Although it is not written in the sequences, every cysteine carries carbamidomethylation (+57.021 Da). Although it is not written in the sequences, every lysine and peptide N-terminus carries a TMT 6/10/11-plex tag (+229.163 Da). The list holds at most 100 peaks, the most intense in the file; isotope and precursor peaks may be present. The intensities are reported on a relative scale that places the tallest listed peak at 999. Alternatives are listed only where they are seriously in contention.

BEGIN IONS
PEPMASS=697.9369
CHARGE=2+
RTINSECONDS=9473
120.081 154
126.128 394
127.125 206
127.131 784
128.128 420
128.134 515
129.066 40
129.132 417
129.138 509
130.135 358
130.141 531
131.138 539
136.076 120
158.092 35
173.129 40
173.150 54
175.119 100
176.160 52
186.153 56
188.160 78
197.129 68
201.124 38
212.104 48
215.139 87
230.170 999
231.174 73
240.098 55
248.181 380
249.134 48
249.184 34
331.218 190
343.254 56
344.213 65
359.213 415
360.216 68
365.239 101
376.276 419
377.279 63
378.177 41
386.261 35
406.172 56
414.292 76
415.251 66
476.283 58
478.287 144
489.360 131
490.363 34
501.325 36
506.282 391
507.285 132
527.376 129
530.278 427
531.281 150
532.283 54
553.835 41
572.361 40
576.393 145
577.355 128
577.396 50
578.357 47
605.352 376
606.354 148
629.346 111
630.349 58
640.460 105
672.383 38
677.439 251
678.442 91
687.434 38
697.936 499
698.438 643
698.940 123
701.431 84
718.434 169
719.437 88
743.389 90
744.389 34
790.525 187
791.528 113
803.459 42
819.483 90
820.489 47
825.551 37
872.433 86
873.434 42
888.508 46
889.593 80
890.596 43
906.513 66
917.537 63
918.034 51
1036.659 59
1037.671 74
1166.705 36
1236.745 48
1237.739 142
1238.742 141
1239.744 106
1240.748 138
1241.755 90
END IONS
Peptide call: EFVITSLK - high
Modified residues: only the fixed ones; Formula: C60[13C]8H113N11[15N]2O17; Error: +0.4 ppm; Share of listed intensity explained: 73%; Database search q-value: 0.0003; Order taken from the database: none
What each peak is: y1 = 376.276 | y2 = 489.360 | y3 = 576.393 | y4 = 677.439 | y5 = 790.525 | y6 = 889.593 | y7 = 1036.659 | b1 = 359.213 | b2 = 506.282 | b3 = 605.352 | b4 = 718.434 | b5 = 819.483 | b6 = 906.513 | b6-H2O = 888.508 | a1 = 331.218 | a2 = 478.287 | a3 = 577.355 | parent^2 = 697.936 | immonium F = 120.081 | intact tag = 230.170 | reporter = 126.128 | reporter = 127.125 | reporter = 127.131 | reporter = 128.128 | reporter = 128.134 | reporter = 129.132 | reporter = 129.138 | reporter = 130.135 | reporter = 130.141 | reporter = 131.138 | intact tag iso1 = 231.174 | b1 iso1 = 360.216 | y1 iso1 = 377.279 | y2 iso1 = 490.363 | b2 iso1 = 507.285 | y3 iso1 = 577.396 | a3 iso1 = 578.357 | b3 iso1 = 606.354 | y4 iso1 = 678.442 | parent^2 iso1 = 698.438 | parent^2 iso2 = 698.940 | b4 iso1 = 719.437 | y5 iso1 = 791.528 | b5 iso1 = 820.489 | y6 iso1 = 890.596 | y7 iso1 = 1037.671

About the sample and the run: The sample is from Homo sapiens. Proteolysis: trypsin. Instrument and fragmentation method: Q Exactive, HCD.